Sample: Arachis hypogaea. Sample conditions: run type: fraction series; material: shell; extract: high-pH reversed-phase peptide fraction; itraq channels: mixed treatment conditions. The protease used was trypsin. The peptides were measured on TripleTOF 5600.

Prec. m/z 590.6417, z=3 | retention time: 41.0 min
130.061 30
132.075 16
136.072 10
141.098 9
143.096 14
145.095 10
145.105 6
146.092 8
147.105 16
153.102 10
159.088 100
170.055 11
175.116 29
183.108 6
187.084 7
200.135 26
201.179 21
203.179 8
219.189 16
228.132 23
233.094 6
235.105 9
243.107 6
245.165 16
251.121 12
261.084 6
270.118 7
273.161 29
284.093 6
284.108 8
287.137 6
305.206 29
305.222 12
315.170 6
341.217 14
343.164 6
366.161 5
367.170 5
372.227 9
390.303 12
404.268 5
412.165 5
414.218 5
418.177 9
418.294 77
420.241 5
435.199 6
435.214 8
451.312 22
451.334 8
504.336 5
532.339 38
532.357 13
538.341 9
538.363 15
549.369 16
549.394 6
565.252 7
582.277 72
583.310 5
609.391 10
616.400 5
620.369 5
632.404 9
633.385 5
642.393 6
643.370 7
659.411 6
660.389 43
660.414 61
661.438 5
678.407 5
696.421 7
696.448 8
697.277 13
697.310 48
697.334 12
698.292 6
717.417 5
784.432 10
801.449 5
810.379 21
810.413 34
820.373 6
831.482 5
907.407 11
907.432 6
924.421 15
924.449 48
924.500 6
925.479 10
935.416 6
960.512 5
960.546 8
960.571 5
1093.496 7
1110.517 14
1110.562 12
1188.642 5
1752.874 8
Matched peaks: {"175.116": "y1 +R", "435.199": "y3 +ME", "582.277": "y4 +F", "697.310": "y5 +D", "810.379": "y6 +L", "924.421": "y7 +N", "1110.517": "y8 +W", "418.294": "b1 +[iTRAQ8plex]-I", "532.339": "b2 +N", "660.389": "b3 +Q", "960.512": "b5 +WN", "1188.642": "b7 +LD", "287.137": "y2-NH3", "418.177": "y3-NH3", "565.252": "y4-NH3", "907.407": "y7-NH3", "1093.496": "y8-NH3", "642.393": "b3-H2O", "643.370": "b3-NH3", "390.303": "a1", "504.336": "a2", "632.404": "a3"}
Possible identities: {"[iTRAQ8plex]-INQWNLDFMER": 0.99}
PTMs: an iTRAQ 8-plex tag on the N-terminus
Chemical formula: C72[13C]7H120N21[15N]O22S
Calculated mass: 1768.8873 Da
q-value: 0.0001
Measured neutral mass: 1768.903 Da